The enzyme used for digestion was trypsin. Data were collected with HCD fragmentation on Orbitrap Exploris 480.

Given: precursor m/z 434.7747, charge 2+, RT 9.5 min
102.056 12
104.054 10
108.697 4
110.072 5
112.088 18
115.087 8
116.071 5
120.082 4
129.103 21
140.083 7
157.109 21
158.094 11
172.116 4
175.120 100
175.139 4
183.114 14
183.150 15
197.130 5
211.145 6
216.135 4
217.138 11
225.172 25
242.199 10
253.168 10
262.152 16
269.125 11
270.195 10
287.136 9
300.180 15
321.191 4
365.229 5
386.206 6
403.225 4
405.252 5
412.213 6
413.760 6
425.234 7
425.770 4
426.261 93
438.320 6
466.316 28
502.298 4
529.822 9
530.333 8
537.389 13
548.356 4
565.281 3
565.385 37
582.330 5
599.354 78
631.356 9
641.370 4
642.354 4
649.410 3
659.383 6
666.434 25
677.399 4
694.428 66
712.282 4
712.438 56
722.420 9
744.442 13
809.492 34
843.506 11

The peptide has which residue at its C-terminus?
Residue: arginine (R).

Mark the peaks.
imm. E at 102.056, imm. R-NH3 at 112.088, y1-H2O at 157.109, y1-NH3 at 158.094, y1 at 175.120, int LP-CO at 183.150, int PV at 197.130, int LP at 211.145, a2 at 242.199, b2-NH3 at 253.168, b2 at 270.195, y2-NH3 at 287.136, y5++ at 300.180, y3-NH3 at 386.206, precursor-H2O++ at 425.770, precursor-NH3++ at 426.261, a4 at 438.320, b4 at 466.316, y4 at 502.298, a5 at 537.389, b5-NH3 at 548.356, b5 at 565.385, y5-NH3 at 582.330, y5 at 599.354, a6 at 666.434, b6-NH3 at 677.399, b6 at 694.428, y6 at 712.438

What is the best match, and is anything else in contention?
RLPVVER, 0.99

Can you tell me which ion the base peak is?
The peak at m/z 175.120 belongs to y1, i.e. the last residue (R), charge 1+.

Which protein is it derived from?
CBS domain pair protein (DEACI_1390, A0A8S0WFI1), residues 99 to 105.